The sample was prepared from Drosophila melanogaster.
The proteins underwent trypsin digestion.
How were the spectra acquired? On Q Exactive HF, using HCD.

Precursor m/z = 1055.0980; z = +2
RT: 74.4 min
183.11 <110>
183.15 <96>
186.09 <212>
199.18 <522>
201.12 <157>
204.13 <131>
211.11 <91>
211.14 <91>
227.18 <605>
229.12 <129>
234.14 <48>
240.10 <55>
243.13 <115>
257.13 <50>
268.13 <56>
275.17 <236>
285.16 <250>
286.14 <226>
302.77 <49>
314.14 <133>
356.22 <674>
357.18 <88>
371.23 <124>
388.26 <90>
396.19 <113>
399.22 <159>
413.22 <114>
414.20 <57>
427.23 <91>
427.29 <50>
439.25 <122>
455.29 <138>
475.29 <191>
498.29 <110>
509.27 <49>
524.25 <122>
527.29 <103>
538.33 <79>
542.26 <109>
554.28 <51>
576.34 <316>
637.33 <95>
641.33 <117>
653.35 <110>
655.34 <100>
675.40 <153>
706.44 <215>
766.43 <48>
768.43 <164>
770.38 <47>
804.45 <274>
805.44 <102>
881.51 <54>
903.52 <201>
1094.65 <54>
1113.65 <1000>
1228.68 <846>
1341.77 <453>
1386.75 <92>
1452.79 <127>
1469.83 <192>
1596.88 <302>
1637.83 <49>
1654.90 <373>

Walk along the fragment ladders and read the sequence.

The precursor is at m/z 1055.0980, its charge is 2+, and its neutral mass is 2108.181 Da.

y fragments, read from the C-terminus, starting with one water and one proton (19.018):
y2 204.13: +185.11 = perhaps G + K (order unknown)
y3 275.17: +71.04 = A
y4 388.26: +113.09 = L/I
y5 475.29: +87.03 = S
y6 576.34: +101.05 = T
y7 675.40: +99.06 = V
y8 804.45: +129.05 = E
y9 903.52: +99.07 = V
y11 1113.65: +210.13 = perhaps L/I + P (order unknown)
y12 1228.68: +115.03 = D
y13 1341.77: +113.09 = L/I
y14 1469.83: +128.06 = Q
y16 1654.90: +185.07 = perhaps A + N, or G + Q (order unknown)
Mass difference, last y ion to MH+: 454.29 = a gap that this step does not resolve

b series | from N-terminus | start H+ (1.007):
b2 227.18: +226.17 = maybe L/I + L/I
b3 356.22: +129.04 = E
b4 455.29: +99.07 = V
b? 768.43: +313.14 = a gap that this step does not resolve
b? 881.51: +113.08 = L/I

That gives [gap 226.17]EV[gap 185.07]QLD[gap 210.13]VEVTSLA[gap 185.11]; these steps do not settle the rest. L stands for leucine or isoleucine, which have the same mass.

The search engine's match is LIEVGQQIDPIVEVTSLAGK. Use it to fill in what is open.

- LI: calculated 226.168, observed 226.17
- GQ: calculated 185.080, observed 185.07
- PI: calculated 210.137, observed 210.13
- GK: calculated 185.116, observed 185.11
Total: 2108.173 Da calculated, 2108.181 Da from the precursor.

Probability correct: 99%
Ion assignments:
183.11,internal VT-H2O
183.15,internal PI-CO
186.09,internal GQ
199.18,a2
201.12,internal VT
204.13,y2
211.11,internal EV-H2O
211.14,internal PI
227.18,b2
229.12,internal EV
243.13,internal IE
257.13,internal QQ
268.13,internal EVG-H2O
275.17,y3
285.16,internal VGQ
286.14,internal EVG
314.14,internal GQQ
356.22,b3
357.18,internal QID
371.23,y4-NH3
388.26,y4
399.22,internal IEVG
413.22,internal VGQQ
414.20,internal EVGQ
427.23,internal GQQI
427.29,a4
439.25,internal IDPI
455.29,b4
475.29,y5
576.34,y6
675.40,y7
768.43,b7
804.45,y8
881.51,b8
903.52,y9
1113.65,y11
1228.68,y12
1341.77,y13
1452.79,y14-NH3
1469.83,y14
1654.90,y16